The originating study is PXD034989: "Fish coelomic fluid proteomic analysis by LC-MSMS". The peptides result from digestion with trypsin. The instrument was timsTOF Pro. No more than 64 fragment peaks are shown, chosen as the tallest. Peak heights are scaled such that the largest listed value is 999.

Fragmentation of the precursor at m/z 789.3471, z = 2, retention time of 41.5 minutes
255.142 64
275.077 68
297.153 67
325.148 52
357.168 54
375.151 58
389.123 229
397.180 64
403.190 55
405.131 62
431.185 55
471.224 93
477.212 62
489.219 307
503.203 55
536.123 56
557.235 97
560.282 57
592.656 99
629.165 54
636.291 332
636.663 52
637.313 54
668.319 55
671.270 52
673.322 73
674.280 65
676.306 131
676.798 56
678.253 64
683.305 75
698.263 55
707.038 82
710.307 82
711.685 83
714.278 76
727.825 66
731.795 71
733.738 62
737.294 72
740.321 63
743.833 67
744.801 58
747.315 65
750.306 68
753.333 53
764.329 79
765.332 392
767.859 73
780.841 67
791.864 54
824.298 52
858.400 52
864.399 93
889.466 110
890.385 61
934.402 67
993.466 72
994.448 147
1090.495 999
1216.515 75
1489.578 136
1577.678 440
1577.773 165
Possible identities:
1) VNC[Carbamidomethyl]NPEVEFPC[Carbamidomethyl]GR (99%)
Calculated mass: 1576.6762 Da
Bond coverage: 5 of 12
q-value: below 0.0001
Neutral mass: 1576.680 Da
Residues whose order the peaks leave open: V1-N4, P5-E6, P10-R13
Interpreted peaks:
- 389.123: int NC[Carbamidomethyl]N
- 489.219: y4
- 636.291: y5
- 674.280: y11-NH3 2+
- 714.278: b6
- 747.315: y6-H2O
- 765.332: y6
- 864.399: y7
- 1090.495: y9
- 1577.678: parent